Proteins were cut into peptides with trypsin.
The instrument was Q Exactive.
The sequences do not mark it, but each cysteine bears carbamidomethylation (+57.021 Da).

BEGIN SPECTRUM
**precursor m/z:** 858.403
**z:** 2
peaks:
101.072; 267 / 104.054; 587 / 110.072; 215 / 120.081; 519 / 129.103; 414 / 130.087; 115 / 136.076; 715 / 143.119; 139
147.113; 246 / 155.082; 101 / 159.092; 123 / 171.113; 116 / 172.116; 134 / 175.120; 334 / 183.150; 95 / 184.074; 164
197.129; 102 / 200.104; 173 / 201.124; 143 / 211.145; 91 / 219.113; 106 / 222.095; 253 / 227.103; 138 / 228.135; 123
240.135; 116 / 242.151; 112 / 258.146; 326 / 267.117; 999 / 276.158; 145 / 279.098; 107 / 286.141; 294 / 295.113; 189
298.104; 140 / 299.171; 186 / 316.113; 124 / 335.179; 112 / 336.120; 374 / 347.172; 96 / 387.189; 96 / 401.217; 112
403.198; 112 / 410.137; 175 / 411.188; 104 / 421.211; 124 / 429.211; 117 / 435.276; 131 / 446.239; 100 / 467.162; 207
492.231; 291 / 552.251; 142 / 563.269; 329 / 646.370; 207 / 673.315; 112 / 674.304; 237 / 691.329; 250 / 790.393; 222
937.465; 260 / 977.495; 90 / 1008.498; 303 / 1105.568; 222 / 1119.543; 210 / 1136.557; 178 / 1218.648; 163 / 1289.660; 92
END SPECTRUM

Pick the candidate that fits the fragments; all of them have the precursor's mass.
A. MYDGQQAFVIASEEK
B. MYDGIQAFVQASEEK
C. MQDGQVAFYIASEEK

B, sequence MYDGIQAFVQASEEK. Matched fragment ions of the b and y series: 7 for A, 12 for B and 4 for C.

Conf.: 0.99
Interpreted peaks: 101.07 -> Q immonium; 104.05 -> M immonium; 120.08 -> F immonium; 129.10 -> y1-H2O; 130.09 -> y1-NH3; 136.08 -> Y immonium; 143.12 -> GI-CO internal; 147.11 -> y1; 171.11 -> GI internal; 200.10 -> QA internal; 219.11 -> AF internal; 228.14 -> VQ internal; 242.15 -> IQ internal; 258.15 -> y2-H2O; 267.12 -> a2; 276.16 -> y2; 279.10 -> YD internal; 286.14 -> DGI internal; 295.11 -> b2; 299.17 -> GIQ internal; 336.12 -> YDG internal; 347.17 -> QAF internal; 387.19 -> y3-H2O; 410.14 -> b3; 446.24 -> QAFV internal; 467.16 -> b4; 492.23 -> y4; 563.27 -> y5; 673.32 -> y6-H2O; 674.30 -> y6-NH3; 691.33 -> y6; 790.39 -> y7; 937.47 -> y8; 1008.50 -> y9; 1119.54 -> y10-NH3; 1136.56 -> y10; 1289.66 -> y12-NH3